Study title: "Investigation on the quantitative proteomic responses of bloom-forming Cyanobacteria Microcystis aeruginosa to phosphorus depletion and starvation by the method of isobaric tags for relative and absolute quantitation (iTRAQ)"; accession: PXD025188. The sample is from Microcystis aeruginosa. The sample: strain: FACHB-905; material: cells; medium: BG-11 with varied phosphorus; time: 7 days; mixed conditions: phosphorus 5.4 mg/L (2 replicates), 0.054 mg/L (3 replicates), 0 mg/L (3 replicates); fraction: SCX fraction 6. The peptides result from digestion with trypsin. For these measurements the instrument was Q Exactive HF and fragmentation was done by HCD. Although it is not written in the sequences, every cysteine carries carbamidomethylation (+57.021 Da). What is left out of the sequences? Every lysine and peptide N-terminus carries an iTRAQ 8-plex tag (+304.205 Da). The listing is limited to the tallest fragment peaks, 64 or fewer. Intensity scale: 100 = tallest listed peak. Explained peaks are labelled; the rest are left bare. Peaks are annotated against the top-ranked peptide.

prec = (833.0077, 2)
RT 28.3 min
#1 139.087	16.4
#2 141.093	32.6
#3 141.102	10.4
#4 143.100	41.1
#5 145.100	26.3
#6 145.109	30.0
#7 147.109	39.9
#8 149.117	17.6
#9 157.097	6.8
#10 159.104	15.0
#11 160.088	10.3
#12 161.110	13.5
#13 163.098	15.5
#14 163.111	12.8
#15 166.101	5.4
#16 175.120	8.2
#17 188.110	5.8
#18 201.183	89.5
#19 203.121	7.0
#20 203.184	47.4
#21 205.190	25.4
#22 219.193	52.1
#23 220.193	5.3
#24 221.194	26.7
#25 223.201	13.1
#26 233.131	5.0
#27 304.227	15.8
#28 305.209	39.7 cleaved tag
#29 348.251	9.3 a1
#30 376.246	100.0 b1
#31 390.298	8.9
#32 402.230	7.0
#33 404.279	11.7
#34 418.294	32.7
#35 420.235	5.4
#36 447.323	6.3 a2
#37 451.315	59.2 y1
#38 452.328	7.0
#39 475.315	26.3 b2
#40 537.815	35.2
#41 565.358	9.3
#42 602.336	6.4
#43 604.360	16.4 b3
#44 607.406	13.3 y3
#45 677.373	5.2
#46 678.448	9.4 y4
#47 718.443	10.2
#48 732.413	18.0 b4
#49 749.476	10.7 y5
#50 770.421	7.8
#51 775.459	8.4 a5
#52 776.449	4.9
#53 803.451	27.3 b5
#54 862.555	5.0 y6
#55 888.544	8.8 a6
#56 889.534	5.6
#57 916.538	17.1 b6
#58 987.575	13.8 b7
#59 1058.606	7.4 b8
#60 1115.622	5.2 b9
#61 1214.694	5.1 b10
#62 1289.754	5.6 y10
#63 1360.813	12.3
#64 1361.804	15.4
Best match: AVEQALAAGVK
Probability: 0.99
Mods: only the fixed ones
Formula: C60[13C]14H129N19[15N]2O21
Mass error: -4.4 ppm
Precursor neutral mass: 1664.001 Da
Stretches of unproven order: none